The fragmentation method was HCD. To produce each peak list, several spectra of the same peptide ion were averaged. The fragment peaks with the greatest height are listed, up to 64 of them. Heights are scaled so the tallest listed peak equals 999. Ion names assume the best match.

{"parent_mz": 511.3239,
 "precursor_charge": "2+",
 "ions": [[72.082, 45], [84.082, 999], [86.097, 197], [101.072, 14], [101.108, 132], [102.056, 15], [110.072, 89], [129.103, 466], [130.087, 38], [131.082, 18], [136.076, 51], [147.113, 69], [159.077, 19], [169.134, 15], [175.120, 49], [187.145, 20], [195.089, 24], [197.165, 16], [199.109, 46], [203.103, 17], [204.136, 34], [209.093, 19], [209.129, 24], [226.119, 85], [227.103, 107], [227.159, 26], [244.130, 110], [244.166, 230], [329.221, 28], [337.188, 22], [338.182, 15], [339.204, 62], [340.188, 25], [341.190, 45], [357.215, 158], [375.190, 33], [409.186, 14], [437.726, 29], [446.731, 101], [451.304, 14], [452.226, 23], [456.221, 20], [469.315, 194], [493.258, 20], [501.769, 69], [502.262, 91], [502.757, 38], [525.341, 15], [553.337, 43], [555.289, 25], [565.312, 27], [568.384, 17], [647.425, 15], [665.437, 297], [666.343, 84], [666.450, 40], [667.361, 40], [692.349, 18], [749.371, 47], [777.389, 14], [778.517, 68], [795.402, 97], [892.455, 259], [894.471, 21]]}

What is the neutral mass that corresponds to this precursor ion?
That works out to 1020.633 Da: (m/z − 1.00728) × 2.

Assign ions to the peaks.
72.08 immonium V | 84.08 immonium K-NH3 | 86.10 immonium L/I | 101.11 a1+ | 129.10 y1-H2O+ | 130.09 y1-NH3+ | 147.11 y1+ | 226.12 b2-H2O+ | 227.10 b2-NH3+ | 244.13 b2+ | 244.17 y2+ | 329.22 a3+ | 339.20 b3-H2O+ | 340.19 b3-NH3+ | 357.22 b3+ | 451.30 y4-H2O+ | 469.32 y4+ | 525.34 a5+ | 553.34 b5+ | 568.38 y5+ | 665.44 y6+ | 666.45 y6+ iso1 | 778.52 y7+

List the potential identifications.
KDIPVPKPK
ID confidence: 99%

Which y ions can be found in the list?
y1, y2, y4, y5, y6 and y7.